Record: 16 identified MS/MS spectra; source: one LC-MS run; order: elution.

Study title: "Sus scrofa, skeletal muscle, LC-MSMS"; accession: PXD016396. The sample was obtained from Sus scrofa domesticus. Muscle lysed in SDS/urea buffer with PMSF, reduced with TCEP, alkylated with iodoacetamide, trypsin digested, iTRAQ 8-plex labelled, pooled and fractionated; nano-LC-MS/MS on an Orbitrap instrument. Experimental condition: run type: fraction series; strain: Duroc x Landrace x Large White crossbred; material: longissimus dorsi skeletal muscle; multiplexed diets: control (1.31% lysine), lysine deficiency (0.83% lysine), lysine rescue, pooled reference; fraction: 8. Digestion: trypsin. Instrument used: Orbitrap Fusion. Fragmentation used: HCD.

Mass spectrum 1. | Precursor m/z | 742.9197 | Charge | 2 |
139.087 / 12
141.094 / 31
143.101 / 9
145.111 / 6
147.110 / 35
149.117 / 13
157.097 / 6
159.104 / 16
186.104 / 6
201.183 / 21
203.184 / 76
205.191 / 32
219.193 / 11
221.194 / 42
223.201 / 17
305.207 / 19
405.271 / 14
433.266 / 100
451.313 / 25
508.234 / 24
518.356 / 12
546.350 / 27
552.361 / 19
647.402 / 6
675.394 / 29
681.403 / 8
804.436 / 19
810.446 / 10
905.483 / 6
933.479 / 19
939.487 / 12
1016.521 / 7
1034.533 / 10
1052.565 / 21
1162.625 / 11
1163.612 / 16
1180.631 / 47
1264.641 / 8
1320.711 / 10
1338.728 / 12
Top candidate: [iTRAQ8plex]-QLEEETK[iTRAQ8plex]
Match confidence: confident
Calculated mass: 1483.8343 Da
Precursor mass error: -6.4 ppm
Stretches of unproven order: none
Matched peaks:
451.313 y1
552.361 y2
681.403 y3
810.446 y4
939.487 y5
1052.565 y6
433.266 b1
546.350 b2
675.394 b3
804.436 b4
933.479 b5
1034.533 b6
1016.521 b6-H2O
405.271 a1
518.356 a2
647.402 a3
905.483 a5

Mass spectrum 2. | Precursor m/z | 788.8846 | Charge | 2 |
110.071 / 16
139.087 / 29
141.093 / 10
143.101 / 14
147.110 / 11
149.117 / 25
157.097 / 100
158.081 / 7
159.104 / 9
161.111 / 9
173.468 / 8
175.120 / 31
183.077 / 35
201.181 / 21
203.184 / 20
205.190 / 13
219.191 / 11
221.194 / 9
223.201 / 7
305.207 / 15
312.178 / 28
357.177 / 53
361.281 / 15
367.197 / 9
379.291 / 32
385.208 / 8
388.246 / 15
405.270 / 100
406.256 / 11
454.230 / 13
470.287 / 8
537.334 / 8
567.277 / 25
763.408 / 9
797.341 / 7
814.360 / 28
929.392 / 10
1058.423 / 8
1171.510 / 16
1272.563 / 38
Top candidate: [iTRAQ8plex]-TLEDQMNEHR
Match confidence: confident
Calculated mass: 1575.7618 Da
Precursor mass error: -4.5 ppm
Stretches of unproven order: Q5-E8
Matched peaks:
175.120 y1
312.178 y2
814.360 y6
929.392 y7
1058.423 y8
1171.510 y9
406.256 b1
763.408 b4
797.341 y6-NH3
110.071 imm(H)

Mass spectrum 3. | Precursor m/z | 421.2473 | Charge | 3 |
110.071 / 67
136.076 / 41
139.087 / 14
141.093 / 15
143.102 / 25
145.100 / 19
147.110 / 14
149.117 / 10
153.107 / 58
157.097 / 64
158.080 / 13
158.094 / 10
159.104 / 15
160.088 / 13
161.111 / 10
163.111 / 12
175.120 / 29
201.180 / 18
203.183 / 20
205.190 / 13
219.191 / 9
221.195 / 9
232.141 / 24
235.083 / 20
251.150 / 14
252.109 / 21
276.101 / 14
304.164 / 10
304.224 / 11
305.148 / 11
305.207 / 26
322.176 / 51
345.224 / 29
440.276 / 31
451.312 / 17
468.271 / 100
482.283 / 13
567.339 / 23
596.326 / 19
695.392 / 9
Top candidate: [iTRAQ8plex]-YVVNHLGR
Match confidence: confident
Calculated mass: 1260.7246 Da
Precursor mass error: -3.6 ppm
Stretches of unproven order: none
Matched peaks:
175.120 y1
232.141 y2
345.224 y3
482.283 y4
596.326 y5
695.392 y6
468.271 b1
567.339 b2
158.094 y1-NH3
440.276 a1
251.150 internal-HL
252.109 internal-NH
110.071 imm(H)
136.076 imm(Y)

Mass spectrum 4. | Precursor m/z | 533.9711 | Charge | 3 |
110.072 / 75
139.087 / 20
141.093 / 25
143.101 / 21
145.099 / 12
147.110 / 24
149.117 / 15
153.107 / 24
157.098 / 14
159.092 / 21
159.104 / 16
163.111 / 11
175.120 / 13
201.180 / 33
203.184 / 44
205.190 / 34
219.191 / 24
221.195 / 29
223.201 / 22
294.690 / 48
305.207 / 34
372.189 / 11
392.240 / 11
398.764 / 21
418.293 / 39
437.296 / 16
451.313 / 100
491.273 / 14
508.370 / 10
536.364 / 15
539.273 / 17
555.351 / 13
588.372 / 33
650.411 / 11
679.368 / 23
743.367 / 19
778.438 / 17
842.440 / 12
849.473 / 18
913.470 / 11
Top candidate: [iTRAQ8plex]-SM[Oxidation]FGVAVHK[iTRAQ8plex]
Match confidence: confident
Calculated mass: 1598.9064 Da
Precursor mass error: -9.3 ppm
Stretches of unproven order: F3-G4
Matched peaks:
451.313 y1
588.372 y2
294.690 y2^2
392.240 b1
539.273 b2
743.367 b4
842.440 b5
913.470 b6
679.368 b4-CH4SO
778.438 b5-CH4SO
849.473 b6-CH4SO
110.072 imm(H)

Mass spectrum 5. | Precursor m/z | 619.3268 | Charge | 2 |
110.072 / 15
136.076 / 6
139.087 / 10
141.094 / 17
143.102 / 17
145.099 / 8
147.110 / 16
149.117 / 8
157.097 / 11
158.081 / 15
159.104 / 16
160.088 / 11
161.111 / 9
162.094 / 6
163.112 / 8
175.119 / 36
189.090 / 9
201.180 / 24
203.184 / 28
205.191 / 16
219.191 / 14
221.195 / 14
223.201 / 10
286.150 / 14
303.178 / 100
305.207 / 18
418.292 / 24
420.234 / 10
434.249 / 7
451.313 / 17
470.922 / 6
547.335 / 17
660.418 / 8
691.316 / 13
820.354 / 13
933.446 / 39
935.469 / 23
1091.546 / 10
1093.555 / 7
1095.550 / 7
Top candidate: [iTRAQ8plex]-LELC[Carbamidomethyl]DQR
Match confidence: probable
Calculated mass: 1236.6439 Da
Precursor mass error: -3.9 ppm
Stretches of unproven order: C4-D5
Matched peaks:
175.119 y1
303.178 y2
691.316 y5
820.354 y6
418.292 b1
547.335 b2
660.418 b3
935.469 b5
286.150 y2-NH3
305.207 intact tag

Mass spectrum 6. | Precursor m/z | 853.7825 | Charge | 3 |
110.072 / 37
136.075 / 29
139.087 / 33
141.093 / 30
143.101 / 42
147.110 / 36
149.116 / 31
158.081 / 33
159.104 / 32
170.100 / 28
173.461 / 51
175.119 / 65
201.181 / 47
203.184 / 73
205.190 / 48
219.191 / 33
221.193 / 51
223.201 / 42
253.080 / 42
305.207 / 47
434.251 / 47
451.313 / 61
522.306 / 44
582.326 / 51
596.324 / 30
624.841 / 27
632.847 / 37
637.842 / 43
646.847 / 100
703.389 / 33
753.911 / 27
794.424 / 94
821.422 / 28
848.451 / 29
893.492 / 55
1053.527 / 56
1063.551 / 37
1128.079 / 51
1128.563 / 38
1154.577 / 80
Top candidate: [iTRAQ8plex]-EIRPGGNYTITC[Carbamidomethyl]VGNTPHLR
Match confidence: probable
Calculated mass: 2558.3330 Da
Precursor mass error: -2.9 ppm
Stretches of unproven order: I2-Y8, G14-T16, P17-L19
Matched peaks:
175.119 y1
522.306 y4
794.424 y7
893.492 y8
1053.527 y9
1154.577 y10
1063.551 y19^2
434.251 b1
596.324 b8^2
646.847 b9^2
703.389 b10^2
753.911 b11^2
637.842 b9-H2O^2
1128.079 b18-NH3^2
110.072 imm(H)
136.075 imm(Y)

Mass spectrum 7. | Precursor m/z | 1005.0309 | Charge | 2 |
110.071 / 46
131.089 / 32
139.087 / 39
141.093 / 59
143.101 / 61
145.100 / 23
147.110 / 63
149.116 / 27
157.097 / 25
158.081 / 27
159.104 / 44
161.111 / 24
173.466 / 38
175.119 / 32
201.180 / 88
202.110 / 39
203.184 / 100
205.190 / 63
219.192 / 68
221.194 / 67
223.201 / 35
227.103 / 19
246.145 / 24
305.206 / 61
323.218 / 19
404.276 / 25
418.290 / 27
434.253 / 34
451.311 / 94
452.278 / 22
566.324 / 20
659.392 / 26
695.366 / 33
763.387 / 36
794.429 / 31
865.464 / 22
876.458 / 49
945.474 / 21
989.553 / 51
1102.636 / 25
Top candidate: [iTRAQ8plex]-FNEVAAQYSEDK[iTRAQ8plex]
Match confidence: probable
Calculated mass: 2008.0363 Da
Precursor mass error: +5.4 ppm
Stretches of unproven order: A6-Q7, Y8-D11
Matched peaks:
451.311 y1
945.474 y5
452.278 b1
566.324 b2
695.366 b3
794.429 b4
865.464 b5

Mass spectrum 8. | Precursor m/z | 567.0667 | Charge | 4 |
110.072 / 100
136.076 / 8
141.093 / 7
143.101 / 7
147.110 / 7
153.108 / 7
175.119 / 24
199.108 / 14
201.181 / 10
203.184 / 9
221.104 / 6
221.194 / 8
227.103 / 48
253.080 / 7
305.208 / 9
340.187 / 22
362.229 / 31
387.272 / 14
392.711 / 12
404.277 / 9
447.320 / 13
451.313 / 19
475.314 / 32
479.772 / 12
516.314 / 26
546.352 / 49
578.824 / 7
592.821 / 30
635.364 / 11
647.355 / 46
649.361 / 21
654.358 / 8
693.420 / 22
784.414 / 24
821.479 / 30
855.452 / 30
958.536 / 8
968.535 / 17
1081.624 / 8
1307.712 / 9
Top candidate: [iTRAQ8plex]-GIAFQHPEIIAHMELVR
Match confidence: confident
Calculated mass: 2264.2406 Da
Precursor mass error: -1.3 ppm
Stretches of unproven order: P7-E8, L15-V16
Matched peaks:
175.119 y1
387.272 y3
516.314 y4
647.355 y5
784.414 y6
392.711 y6^2
855.452 y7
968.535 y8
1081.624 y9
1307.712 y11
654.358 y11^2
362.229 b1
475.314 b2
546.352 b3
693.420 b4
821.479 b5
958.536 b6
479.772 b6^2
592.821 b8^2
649.361 b9^2
447.320 a2
199.108 internal-PE-CO
227.103 internal-PE
340.187 internal-PEI
110.072 imm(H)

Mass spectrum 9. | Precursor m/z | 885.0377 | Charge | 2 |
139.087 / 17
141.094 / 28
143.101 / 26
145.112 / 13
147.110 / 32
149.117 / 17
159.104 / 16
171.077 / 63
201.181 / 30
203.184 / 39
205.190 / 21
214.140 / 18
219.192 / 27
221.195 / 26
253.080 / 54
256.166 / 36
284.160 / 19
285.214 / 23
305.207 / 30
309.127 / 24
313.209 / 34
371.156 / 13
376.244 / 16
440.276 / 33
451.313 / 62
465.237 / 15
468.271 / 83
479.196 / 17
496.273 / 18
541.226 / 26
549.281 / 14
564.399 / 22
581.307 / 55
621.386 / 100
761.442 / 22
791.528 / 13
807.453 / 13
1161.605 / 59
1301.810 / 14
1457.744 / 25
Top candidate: [iTRAQ8plex]-YPVNSINILK[iTRAQ8plex]
Match confidence: probable
Calculated mass: 1768.0708 Da
Precursor mass error: -5.6 ppm
Stretches of unproven order: P2-I6, N7-I8
Matched peaks:
451.313 y1
564.399 y2
791.528 y4
1301.810 y9
468.271 b1
440.276 a1

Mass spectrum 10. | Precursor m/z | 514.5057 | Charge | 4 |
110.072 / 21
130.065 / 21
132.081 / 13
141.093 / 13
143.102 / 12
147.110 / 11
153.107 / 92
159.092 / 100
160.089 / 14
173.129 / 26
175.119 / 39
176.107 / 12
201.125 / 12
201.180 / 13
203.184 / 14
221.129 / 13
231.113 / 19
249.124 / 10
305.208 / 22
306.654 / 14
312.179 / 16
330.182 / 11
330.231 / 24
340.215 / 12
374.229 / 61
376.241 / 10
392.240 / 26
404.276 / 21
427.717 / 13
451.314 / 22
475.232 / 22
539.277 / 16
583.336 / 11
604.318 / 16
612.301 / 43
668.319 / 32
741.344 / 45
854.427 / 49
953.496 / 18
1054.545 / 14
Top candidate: [iTRAQ8plex]-SM[Oxidation]EWFTVIEHYHR
Match confidence: confident
Calculated mass: 2053.9987 Da
Precursor mass error: -2.4 ppm
Stretches of unproven order: W4-F5, H10-Y11
Matched peaks:
175.119 y1
312.179 y2
612.301 y4
306.654 y4^2
741.344 y5
854.427 y6
427.717 y6^2
953.496 y7
1054.545 y8
392.240 b1
539.277 b2
668.319 b3
173.129 internal-TV-CO
201.125 internal-TV
221.129 internal-FT-CO
231.113 internal-FT-H2O
249.124 internal-FT
110.072 imm(H)
159.092 imm(W)

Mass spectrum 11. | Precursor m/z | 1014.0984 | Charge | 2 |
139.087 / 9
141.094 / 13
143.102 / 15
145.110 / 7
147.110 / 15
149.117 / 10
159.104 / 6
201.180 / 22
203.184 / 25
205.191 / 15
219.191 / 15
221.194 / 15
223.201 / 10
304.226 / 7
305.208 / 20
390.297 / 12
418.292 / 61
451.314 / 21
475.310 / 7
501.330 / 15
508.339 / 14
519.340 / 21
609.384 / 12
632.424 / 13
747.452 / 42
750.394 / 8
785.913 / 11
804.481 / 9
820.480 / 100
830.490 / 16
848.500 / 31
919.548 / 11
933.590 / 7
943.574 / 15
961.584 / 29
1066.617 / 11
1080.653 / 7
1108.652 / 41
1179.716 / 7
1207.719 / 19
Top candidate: [iTRAQ8plex]-LTLDTIFVPNTGK[iTRAQ8plex]
Match confidence: confident
Calculated mass: 2026.1924 Da
Precursor mass error: -5.0 ppm
Stretches of unproven order: P9-N10
Matched peaks:
451.314 y1
508.339 y2
609.384 y3
820.480 y5
919.548 y6
1066.617 y7
418.292 b1
519.340 b2
632.424 b3
747.452 b4
848.500 b5
961.584 b6
1108.652 b7
1207.719 b8
501.330 b2-H2O
830.490 b5-H2O
943.574 b6-H2O
390.297 a1
933.590 a6
1080.653 a7
1179.716 a8

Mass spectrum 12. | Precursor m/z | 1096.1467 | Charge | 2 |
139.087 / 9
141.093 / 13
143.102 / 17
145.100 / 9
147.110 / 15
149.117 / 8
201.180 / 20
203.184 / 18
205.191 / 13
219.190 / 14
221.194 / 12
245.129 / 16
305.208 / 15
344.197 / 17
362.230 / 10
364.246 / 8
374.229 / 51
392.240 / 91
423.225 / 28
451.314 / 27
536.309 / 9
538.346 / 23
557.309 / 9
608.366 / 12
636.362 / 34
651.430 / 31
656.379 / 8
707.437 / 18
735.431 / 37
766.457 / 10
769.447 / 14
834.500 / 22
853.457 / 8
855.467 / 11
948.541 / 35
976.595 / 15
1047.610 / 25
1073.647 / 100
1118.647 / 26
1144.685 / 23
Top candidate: [iTRAQ8plex]-SPFVVNVAPPLDLSK[iTRAQ8plex]
Match confidence: confident
Calculated mass: 2190.2874 Da
Precursor mass error: -3.9 ppm
Stretches of unproven order: P2-F3, P10-L11
Matched peaks:
451.314 y1
538.346 y2
651.430 y3
766.457 y4
976.595 y6
1073.647 y7
1144.685 y8
392.240 b1
636.362 b3
735.431 b4
834.500 b5
948.541 b6
1047.610 b7
1118.647 b8
364.246 a1
608.366 a3
707.437 a4
245.129 internal-PF
344.197 internal-PFV
423.225 internal-PPLD
536.309 internal-PPLDL
557.309 internal-PFVVN

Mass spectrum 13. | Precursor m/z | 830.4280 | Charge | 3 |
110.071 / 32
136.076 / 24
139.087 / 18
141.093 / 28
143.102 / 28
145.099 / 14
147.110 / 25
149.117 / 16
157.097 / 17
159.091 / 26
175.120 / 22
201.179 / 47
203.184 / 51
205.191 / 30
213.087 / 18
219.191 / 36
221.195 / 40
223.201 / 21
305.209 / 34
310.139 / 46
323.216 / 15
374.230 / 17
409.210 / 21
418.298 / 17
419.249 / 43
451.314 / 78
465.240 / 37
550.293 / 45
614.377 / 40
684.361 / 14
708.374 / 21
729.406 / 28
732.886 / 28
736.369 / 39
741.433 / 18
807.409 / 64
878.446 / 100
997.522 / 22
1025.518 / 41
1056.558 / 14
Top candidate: [iTRAQ8plex]-NMWAAFPPDVGGNVDYK[iTRAQ8plex]
Match confidence: confident
Calculated mass: 2488.2670 Da
Precursor mass error: -2.0 ppm
Stretches of unproven order: P8-V10, G11-V14
Matched peaks:
451.314 y1
614.377 y2
729.406 y3
1056.558 y7
684.361 y10^2
732.886 y11^2
419.249 b1
550.293 b2
736.369 b3
807.409 b4
878.446 b5
1025.518 b6
708.374 a3
997.522 a6
157.097 internal-VG
213.087 internal-PD
310.139 internal-PPD
136.076 imm(Y)
159.091 imm(W)
305.209 intact tag

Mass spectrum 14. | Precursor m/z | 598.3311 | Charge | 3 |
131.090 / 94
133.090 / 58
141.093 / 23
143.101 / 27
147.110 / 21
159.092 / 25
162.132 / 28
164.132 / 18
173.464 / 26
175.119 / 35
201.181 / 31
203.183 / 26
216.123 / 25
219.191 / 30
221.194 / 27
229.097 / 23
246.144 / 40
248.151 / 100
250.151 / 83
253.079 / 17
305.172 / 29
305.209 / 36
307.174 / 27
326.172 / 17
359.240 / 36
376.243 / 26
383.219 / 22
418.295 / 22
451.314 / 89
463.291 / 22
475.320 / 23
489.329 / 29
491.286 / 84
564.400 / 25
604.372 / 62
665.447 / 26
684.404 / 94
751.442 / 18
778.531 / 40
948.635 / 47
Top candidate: [iTRAQ8plex]-WIFETQPLDAIR
Match confidence: confident
Calculated mass: 1791.9826 Da
Precursor mass error: -6.2 ppm
Stretches of unproven order: E4-Q6, P7-D9, A10-I11
Matched peaks:
175.119 y1
359.240 y3
684.404 y6
491.286 b1
604.372 b2
751.442 b3
463.291 a1
326.172 internal-PLD
159.092 imm(W)

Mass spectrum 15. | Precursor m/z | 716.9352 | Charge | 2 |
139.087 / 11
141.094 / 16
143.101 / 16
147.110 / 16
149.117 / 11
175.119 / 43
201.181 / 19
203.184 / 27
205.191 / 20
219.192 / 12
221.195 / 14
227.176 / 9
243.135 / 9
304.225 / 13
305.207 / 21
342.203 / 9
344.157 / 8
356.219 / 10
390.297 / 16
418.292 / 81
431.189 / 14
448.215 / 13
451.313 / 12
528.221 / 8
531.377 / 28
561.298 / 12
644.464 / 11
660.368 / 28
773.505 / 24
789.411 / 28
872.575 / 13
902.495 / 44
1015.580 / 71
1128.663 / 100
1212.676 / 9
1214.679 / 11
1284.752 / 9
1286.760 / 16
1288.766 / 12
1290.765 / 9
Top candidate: [iTRAQ8plex]-LLLEVISGER
Match confidence: confident
Calculated mass: 1431.8604 Da
Precursor mass error: -3.2 ppm
Stretches of unproven order: S7-E9
Matched peaks:
175.119 y1
448.215 y4
561.298 y5
660.368 y6
789.411 y7
902.495 y8
1015.580 y9
418.292 b1
531.377 b2
644.464 b3
773.505 b4
872.575 b5
344.157 y3-NH3
431.189 y4-NH3
390.297 a1
227.176 internal-LL
243.135 internal-LE
342.203 internal-LEV
356.219 internal-LLE

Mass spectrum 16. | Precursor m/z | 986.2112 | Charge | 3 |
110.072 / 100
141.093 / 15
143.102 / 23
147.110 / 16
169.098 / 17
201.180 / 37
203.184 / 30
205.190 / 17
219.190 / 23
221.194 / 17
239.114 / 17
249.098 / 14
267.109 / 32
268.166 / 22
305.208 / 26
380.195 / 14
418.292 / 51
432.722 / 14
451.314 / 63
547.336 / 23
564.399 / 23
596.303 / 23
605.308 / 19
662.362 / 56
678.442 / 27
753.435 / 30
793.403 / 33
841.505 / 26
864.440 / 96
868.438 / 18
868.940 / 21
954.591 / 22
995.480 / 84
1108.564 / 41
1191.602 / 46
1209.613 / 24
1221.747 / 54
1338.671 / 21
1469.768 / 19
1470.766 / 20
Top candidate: [iTRAQ8plex]-IEDMAMLTFLHEPAVLYNLK[iTRAQ8plex]
Match confidence: confident
Calculated mass: 2955.6063 Da
Precursor mass error: +1.8 ppm
Stretches of unproven order: F9-L10, H11-E12, P13-V15
Matched peaks:
451.314 y1
564.399 y2
678.442 y3
841.505 y4
954.591 y5
1221.747 y8
418.292 b1
547.336 b2
662.362 b3
793.403 b4
864.440 b5
995.480 b6
1108.564 b7
1209.613 b8
1469.768 b10
868.438 b12^2
1191.602 b8-H2O
1338.671 b9-H2O
169.098 internal-PA
239.114 internal-HE-CO
249.098 internal-HE-H2O
267.109 internal-HE
268.166 internal-PAV
110.072 imm(H)
868.940 b12^2 iso1
1470.766 b10 iso1